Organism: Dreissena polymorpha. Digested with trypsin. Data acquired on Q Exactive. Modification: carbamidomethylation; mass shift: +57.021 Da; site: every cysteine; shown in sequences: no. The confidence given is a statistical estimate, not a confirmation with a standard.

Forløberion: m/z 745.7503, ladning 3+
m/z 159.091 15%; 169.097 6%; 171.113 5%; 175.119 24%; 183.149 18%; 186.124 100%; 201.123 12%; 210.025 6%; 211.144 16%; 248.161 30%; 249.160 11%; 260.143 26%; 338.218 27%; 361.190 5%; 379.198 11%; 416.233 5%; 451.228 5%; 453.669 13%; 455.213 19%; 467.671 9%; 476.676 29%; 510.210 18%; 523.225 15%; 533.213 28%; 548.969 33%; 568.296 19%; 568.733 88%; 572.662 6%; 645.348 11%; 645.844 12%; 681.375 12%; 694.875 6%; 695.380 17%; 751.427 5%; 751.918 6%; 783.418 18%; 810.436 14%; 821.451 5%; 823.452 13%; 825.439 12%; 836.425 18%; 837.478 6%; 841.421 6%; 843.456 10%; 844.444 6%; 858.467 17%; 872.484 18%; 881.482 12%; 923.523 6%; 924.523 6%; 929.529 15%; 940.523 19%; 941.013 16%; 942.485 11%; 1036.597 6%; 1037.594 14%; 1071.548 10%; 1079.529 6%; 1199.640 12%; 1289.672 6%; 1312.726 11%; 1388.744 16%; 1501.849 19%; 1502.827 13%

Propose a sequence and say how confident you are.
GLGKPLEDILKEVHDVIMKT
Conf.: secure, 99%

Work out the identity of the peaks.
171.113 (b2), 248.161 (y2), 338.218 (b4-H2O), 361.190 (y3-H2O), 379.198 (y3), 810.436 (b8), 825.439 (y7-H2O), 872.484 (b16^2), 923.523 (b9), 924.523 (b9 13C), 940.523 (y16^2), 1036.597 (b10), 1071.548 (y9), 1199.640 (y10), 1312.726 (y11)

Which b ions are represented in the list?
b2, b8, b9, b10 and b16.